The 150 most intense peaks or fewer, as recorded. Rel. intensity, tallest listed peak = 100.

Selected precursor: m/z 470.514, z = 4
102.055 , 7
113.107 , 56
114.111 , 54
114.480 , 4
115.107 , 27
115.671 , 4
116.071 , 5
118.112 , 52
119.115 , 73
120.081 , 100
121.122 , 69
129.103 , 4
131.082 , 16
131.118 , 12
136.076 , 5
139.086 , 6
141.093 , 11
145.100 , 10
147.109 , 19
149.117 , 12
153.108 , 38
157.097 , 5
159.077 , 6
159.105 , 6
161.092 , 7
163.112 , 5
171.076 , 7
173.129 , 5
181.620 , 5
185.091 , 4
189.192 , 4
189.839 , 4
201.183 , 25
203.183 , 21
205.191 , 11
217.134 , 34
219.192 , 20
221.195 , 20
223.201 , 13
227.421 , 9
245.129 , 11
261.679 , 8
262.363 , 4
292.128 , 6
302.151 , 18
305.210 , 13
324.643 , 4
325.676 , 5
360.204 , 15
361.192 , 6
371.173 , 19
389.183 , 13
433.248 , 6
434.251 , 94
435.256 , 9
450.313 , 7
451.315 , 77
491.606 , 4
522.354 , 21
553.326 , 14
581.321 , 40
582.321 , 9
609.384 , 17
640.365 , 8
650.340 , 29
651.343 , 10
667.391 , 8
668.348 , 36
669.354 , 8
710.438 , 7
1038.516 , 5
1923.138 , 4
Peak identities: 451.315: y1, 522.354: y2, 261.679: y2²⁺, 609.384: y3, 710.438: y4, 434.251: b1, 581.321: b2, 668.348: b3, 650.340: b3-H2O, 1038.516: b7-H2O, 553.326: a2, 640.365: a3, 131.082: internal SA-CO, 157.097: internal SP-CO, 159.077: internal SA, 185.091: internal SP, 217.134: internal PF-CO, 245.129: internal PF, 292.128: internal FGS, 302.151: internal PFG, 102.055: imm E, 305.210: whole tag, 113.107: tag reporter, 114.111: tag reporter, 115.107: tag reporter, 118.112: tag reporter, 119.115: tag reporter, 121.122: tag reporter, 435.256: b1+i, 582.321: b2+i, 651.343: b3-H2O+i, 669.354: b3+i
Candidate: [iTRAQ8plex]-EFSPFGSITSAK[iTRAQ8plex]
Certainty: 0.99
Other contenders: n/a
Mods: an iTRAQ 8-plex tag on the N-terminus and an iTRAQ 8-plex tag on K12; Backbone bonds with an ion: 7 of 11; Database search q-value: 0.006; Observed mass: 1878.027 Da; Order not shown by the fragments: P4-I8

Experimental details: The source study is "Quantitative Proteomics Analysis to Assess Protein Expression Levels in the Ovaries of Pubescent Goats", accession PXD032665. The sample analysed here came from Capra hircus. The sample: strain: Anhui white goat; material: ovary; itraq mix: prepubertal and pubertal ovaries. The enzyme used for digestion was trypsin. Instrument: Q Exactive HF.